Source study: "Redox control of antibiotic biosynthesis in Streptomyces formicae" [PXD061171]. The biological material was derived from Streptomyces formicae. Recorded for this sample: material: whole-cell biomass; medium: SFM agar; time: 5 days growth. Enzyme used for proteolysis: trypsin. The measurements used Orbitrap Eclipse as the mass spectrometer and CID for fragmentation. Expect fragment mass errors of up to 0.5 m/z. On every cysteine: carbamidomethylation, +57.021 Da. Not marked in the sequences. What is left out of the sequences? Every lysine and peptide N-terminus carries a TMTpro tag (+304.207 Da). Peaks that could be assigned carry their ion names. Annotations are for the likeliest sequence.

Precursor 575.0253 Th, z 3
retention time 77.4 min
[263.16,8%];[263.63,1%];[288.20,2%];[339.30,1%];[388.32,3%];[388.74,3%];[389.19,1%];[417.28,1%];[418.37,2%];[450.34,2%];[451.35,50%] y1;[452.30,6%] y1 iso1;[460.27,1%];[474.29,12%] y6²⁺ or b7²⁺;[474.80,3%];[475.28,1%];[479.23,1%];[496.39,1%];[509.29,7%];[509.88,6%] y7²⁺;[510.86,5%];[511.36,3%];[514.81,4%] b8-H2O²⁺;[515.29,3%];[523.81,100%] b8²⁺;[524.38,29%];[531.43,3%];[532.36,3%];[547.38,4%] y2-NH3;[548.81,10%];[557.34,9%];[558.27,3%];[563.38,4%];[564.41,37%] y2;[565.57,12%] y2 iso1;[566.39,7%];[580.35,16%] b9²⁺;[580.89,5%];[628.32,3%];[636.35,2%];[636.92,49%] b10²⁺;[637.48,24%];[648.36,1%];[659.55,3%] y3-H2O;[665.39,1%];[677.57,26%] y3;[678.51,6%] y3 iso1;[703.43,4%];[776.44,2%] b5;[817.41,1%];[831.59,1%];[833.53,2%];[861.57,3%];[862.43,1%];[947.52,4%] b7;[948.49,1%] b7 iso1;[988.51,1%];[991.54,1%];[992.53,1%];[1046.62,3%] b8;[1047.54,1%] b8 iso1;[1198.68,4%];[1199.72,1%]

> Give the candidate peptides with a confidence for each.
LTEGAGNVLLK
Assignment confidence: high, 99%

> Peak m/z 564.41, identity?
The ion y2 gives the peak at m/z 564.41; it corresponds to the last 2 residues (LK), charge 1+.

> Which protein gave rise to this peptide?
DNA polymerase III delta prime subunit (KY5_4368, A0A291QCZ8), residues 142 to 152 (shared; other genes: 1).